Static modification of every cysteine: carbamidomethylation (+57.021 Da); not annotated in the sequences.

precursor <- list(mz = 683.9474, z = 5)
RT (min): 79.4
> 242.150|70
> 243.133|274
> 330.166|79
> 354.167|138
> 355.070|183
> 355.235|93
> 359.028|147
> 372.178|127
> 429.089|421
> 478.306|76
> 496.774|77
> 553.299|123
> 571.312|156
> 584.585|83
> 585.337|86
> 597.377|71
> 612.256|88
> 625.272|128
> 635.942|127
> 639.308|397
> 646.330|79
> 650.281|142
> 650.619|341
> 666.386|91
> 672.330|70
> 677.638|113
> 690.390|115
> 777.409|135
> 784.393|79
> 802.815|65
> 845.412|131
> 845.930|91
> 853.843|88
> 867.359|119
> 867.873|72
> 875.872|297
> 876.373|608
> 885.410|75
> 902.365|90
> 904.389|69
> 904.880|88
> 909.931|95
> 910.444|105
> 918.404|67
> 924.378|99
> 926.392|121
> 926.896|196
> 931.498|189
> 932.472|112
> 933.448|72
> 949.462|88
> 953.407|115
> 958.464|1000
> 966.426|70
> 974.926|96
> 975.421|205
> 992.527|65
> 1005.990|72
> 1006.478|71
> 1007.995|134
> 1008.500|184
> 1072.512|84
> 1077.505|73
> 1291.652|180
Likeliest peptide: VLIAAEYNGVELEVPEFNHPSDSKSPDFLAK
Confidence: 90%
Precursor mass error: +0.7 ppm | Backbone bonds with an ion: 11 of 30 | From protein: Eukaryotic elongation factor-1 B gamma (EEF1Bgamma, D7G6C4) | Position in protein: 17-47 | Taxon: Ectocarpus siliculosus | Precursor neutral mass: 3414.701 Da
What each peak is:
y4	478.306
y6	690.390
y7	777.409
y9	992.527
y9^2	496.774
y12	1291.652
y12^2	646.330
y15^2	845.412
y16^2	909.931
y17^2	958.464
y17^3	639.308
y18^2	1007.995
y18^3	672.330
y19^2	1072.512
b9	931.498
y17-H2O^2	949.462
internal ELE-H2O	354.167
internal ELE	372.178
internal PEFNH	625.272
y18^2 isotope	1008.500

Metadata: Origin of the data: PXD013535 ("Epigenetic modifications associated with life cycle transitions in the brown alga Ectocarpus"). Source species: Ectocarpus siliculosus. Sample details: strain: Ec32; material: histones from isolated nuclei; extract: acid-extracted histones, SDS-PAGE gel band, protease digest. The digestion used trypsin. Tandem mass spectra were obtained on Q Exactive HF-X by means of HCD fragmentation.